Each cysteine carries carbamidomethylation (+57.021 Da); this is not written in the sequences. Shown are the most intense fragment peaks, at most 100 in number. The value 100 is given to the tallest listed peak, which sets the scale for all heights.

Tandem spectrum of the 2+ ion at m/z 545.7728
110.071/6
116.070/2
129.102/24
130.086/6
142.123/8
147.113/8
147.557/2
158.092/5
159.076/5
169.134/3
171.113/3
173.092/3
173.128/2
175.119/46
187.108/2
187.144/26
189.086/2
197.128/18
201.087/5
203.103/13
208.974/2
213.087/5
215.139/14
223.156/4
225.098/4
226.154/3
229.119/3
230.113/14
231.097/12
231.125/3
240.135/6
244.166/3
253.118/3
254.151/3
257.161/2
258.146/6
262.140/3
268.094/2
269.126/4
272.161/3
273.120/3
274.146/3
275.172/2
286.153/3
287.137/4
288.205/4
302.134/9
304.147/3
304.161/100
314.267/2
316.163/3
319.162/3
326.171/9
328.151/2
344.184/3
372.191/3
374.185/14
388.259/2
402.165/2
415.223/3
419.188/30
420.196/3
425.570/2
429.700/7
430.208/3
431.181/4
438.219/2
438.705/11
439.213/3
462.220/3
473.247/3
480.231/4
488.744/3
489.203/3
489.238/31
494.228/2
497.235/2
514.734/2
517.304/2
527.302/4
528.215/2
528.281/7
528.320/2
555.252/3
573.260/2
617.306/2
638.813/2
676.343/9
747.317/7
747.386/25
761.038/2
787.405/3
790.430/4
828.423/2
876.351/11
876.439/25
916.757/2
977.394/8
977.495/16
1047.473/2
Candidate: ITEAEKN[Deamidated]ER
Estimated confidence: very high
Lower-ranked matches: n/a
Modified residues: deamidation on N7
Chemical formula: C44H75N13O19
Matched intensity: 50%
Protein's organism: Homo sapiens
Neutral mass: 1089.531 Da
Order not fixed by the main ion series: I1-T2
Fragment assignments:
* 175.119 = y1 +R
* 304.161 = y2 +E
* 419.188 = y3 +N[Deamidated]
* 274.146 = y4^2 +K
* 374.185 = y6^2 +AE
* 438.705 = y7^2 +E
* 215.139 = b2 +IT
* 344.184 = b3 +E
* 415.223 = b4 +A
* 158.092 = y1-17
* 286.153 = y2-18
* 287.137 = y2-17
* 402.165 = y3-17
* 429.700 = y7-18^2
* 480.231 = y8-18^2
* 197.128 = b2-18
* 326.171 = b3-18
* 187.144 = a2
* 173.092 = internal EA-28
* 201.087 = internal EA
* 203.103 = internal TE-28
* 213.087 = internal TE-18
* 231.097 = internal TE
* 240.135 = internal EK-18
* 258.146 = internal EK
* 302.134 = internal TEA

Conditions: Species sampled: Homo sapiens. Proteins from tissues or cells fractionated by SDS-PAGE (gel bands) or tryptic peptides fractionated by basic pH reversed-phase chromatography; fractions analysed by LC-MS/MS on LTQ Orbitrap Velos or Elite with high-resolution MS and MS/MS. Sample details: clinical group: histologically normal; time: adult; material: adrenal gland; extract: SDS-PAGE gel protein fractionation; method: gel fractionation, LTQ Orbitrap Elite; fraction: 10. Protein digestion was performed with trypsin. Fragmented by HCD.